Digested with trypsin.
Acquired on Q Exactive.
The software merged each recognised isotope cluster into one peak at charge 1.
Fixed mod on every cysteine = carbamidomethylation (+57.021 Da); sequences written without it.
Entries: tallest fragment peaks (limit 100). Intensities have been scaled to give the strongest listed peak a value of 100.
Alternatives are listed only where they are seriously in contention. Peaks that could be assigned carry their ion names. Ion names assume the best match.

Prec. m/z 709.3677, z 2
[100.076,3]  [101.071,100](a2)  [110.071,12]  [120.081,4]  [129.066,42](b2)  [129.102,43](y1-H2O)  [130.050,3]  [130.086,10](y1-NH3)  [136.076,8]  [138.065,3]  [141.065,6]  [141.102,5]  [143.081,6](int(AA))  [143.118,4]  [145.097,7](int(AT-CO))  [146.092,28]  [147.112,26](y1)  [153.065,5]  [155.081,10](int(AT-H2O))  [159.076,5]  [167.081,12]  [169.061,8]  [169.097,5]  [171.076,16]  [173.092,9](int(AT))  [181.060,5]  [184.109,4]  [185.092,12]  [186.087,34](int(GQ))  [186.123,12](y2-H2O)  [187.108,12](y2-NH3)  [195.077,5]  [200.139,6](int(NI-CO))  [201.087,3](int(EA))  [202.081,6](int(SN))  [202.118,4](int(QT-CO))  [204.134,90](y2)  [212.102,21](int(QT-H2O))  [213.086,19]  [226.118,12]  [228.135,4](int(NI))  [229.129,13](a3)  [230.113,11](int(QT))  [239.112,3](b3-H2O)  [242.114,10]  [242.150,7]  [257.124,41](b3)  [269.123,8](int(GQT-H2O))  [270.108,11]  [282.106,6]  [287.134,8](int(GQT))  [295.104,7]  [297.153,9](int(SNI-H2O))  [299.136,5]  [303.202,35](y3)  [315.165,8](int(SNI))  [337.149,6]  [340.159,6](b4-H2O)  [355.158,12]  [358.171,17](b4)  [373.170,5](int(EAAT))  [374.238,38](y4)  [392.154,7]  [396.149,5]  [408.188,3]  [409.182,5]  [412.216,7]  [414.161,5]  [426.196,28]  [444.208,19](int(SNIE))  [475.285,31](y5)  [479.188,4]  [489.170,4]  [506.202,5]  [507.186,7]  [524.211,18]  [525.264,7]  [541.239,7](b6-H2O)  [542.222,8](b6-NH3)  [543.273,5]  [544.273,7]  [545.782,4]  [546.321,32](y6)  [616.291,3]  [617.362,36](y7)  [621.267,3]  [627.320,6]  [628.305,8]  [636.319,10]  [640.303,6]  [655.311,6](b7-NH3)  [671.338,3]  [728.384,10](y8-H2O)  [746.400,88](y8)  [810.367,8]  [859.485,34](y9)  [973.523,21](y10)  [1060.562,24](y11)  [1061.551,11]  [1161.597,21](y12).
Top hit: AGQTSNIEAATAVGK (secure, 99%)
Modifications: none
Monoisotopic mass: 1416.7209 Da
Explained intensity: 70%
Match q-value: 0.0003